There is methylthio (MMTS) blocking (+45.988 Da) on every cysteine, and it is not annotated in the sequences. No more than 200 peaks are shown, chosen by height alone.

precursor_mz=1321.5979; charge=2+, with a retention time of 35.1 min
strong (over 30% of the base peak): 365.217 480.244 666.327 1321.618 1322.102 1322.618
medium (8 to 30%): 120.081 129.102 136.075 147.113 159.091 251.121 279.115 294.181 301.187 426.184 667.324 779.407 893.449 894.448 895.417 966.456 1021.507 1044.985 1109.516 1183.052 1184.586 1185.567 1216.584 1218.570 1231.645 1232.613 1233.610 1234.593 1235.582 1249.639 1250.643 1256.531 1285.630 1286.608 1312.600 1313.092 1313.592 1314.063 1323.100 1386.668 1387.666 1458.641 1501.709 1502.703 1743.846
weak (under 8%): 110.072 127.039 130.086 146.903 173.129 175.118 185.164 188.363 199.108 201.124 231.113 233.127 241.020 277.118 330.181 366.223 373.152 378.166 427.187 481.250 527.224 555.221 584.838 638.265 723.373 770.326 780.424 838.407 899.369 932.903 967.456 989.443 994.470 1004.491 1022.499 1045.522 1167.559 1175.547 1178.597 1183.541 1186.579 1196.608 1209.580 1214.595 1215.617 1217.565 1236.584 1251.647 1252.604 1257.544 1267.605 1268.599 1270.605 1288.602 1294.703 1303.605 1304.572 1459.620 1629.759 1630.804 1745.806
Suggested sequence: MFFETNENKDTTYQNLWDAFK [99%]
Formula: C120H168N28O38S
Monoisotopic mass: 2641.1795 Da
Precursor error: +0.7 ppm
Share of listed intensity explained: 45%
Bond coverage: 18 of 20
Protein: LINE-1 retrotransposable element ORF2 protein (O00370)
Taxon: Homo sapiens
Observed mass: 2641.181 Da
Order taken from the database: M1-F2, T5-N6
Ions assigned: y4 480.244 | y3 365.217 | y5 666.327 | imm(F) 120.081 | p-H2O 2+ iso2 1313.592 | y2 294.181 | b2 279.115 | a2 251.121 | imm(W) 159.091 | p-H2O 2+ iso1 1313.092 | y7 893.449 | y1-H2O 129.102 | y1 147.113 | y5 iso1 667.324 | y12 1501.709 | b3 426.184 | y6 779.407 | y11 1386.668 | y11 iso1 1387.666 | y12 iso1 1502.703 | p-H2O 2+ 1312.600 | imm(Y) 136.075 | y8 1021.507 | b10 1256.531 | y10 1285.630 | y14 1743.846 | y9 1184.586 | b12 1458.641 | y7 iso1 894.448 | y9-NH3 1167.559 | b7 899.369 | b4 555.221 | b10 iso1 1257.544 | y10-NH3 1268.599 | internal FE 277.118 | internal FET 378.166 | y10-H2O 1267.605 | y13 1629.759 | y3 iso1 366.223 | y4 iso1 481.250 | y8-NH3 1004.491 | b6 770.326 | b3 iso1 427.187 | y1-NH3 130.086 | internal WDA 373.152 | b5-H2O 638.265

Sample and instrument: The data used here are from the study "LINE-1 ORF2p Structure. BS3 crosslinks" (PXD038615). Sample origin: Homo sapiens. Purified recombinant human LINE-1 ORF2p was cross-linked with the reagent BS3 to obtain distance restraints for structural modelling. Full-length ORF2p was cross-linked at different BS3 amounts or times. Protease for the digest: trypsin. Instrument and fragmentation method: Orbitrap Exploris 480, HCD.